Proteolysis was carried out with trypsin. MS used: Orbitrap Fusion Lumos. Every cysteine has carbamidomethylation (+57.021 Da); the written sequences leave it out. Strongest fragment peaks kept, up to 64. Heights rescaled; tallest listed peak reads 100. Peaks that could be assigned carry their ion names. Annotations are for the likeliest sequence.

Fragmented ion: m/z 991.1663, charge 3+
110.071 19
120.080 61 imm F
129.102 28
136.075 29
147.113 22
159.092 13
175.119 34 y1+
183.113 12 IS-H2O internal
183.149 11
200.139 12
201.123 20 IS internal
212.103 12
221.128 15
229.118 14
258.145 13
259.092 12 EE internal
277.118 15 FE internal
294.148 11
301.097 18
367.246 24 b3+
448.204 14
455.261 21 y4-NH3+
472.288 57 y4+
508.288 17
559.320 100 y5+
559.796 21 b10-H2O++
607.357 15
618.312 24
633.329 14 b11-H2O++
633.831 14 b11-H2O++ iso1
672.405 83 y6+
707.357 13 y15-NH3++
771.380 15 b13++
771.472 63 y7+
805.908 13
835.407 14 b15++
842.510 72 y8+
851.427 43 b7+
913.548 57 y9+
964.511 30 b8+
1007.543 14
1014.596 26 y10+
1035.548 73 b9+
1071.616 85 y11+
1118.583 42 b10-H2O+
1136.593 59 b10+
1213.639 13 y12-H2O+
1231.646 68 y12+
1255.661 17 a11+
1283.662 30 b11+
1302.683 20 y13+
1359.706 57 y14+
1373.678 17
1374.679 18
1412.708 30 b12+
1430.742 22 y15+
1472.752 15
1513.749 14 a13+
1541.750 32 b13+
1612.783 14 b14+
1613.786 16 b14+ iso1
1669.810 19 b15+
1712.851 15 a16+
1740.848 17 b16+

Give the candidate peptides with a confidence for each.
RPIPEEELATFEEAGACGTAAVISPISR - 99%

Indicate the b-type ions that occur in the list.
b3, b7, b8, b9, b10, b11, b12, b13, b14, b15 and b16.

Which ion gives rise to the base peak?
Ion: y5+. m/z: 559.320. Corresponds to the last 5 residues (SPISR), charge 1+.

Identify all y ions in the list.
y1, y4, y5, y6, y7, y8, y9, y10, y11, y12, y13, y14 and y15.

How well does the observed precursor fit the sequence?
The calculated value is m/z 991.1658, and the resulting error is +0.5 ppm.